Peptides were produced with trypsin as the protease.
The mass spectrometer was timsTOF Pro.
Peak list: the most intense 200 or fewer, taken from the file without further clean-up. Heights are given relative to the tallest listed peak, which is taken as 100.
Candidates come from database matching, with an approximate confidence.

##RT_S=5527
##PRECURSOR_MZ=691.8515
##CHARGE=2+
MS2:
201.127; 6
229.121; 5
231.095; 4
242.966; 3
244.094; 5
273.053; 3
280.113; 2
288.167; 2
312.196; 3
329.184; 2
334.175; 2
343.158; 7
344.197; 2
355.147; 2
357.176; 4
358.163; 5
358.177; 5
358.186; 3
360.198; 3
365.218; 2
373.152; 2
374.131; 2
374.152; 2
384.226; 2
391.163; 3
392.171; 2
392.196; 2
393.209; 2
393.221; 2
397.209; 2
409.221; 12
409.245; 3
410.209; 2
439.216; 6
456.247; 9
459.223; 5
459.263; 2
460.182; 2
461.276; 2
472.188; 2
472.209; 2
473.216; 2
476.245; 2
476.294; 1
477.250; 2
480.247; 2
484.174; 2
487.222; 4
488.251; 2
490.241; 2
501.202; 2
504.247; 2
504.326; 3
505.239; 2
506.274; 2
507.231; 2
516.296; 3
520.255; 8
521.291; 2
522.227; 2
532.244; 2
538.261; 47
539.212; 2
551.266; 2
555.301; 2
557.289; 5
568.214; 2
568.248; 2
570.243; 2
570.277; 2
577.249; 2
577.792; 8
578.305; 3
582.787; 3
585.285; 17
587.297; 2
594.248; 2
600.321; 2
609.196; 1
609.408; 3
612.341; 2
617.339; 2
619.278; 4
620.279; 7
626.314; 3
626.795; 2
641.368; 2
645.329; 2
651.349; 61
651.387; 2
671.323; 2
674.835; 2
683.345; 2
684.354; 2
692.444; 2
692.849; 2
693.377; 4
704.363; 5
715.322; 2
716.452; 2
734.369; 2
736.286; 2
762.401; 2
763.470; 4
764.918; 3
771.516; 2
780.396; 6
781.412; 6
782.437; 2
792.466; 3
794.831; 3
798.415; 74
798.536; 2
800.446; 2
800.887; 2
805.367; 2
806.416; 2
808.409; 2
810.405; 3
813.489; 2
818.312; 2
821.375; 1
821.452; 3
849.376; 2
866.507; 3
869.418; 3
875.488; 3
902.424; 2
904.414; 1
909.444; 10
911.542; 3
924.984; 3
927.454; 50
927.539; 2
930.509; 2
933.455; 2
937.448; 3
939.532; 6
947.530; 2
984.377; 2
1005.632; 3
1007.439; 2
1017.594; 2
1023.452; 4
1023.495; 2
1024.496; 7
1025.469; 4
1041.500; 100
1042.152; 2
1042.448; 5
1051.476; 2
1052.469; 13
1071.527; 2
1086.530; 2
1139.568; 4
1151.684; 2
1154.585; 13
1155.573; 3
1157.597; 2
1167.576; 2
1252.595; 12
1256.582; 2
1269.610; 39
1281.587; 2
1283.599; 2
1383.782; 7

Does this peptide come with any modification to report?
The answer is no.

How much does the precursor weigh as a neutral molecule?
The expression (m/z − 1.00728) × 2 evaluates to 1381.688 Da.

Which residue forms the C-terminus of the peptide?
The residue is arginine (R).

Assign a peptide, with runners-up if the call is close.
IDINEFLESFR
Confidence: near certain, 99%
Alternative assignments: none

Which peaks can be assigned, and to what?
1041.500,y8
798.415,y6
651.349,y5
927.454,y7
538.261,y4
1269.610,y10
585.285,b5
1154.585,y9
409.221,y3
1252.595,y10-NH3
909.444,y7-H2O
456.247,b4
520.255,y4-H2O
577.792,y9 2+
201.127,a2
780.396,y6-H2O
439.216,b4-NH3
557.289,a5
244.094,internal NE
229.121,b2
357.176,internal INE
391.163,internal NEF
626.314,y10-H2O 2+
683.345,precursor-NH3 2+
626.795,y10-NH3 2+
373.152,internal NEF-H2O
1023.495,y8-H2O
504.247,internal INEF
715.322,b6-NH3
392.196,y3-NH3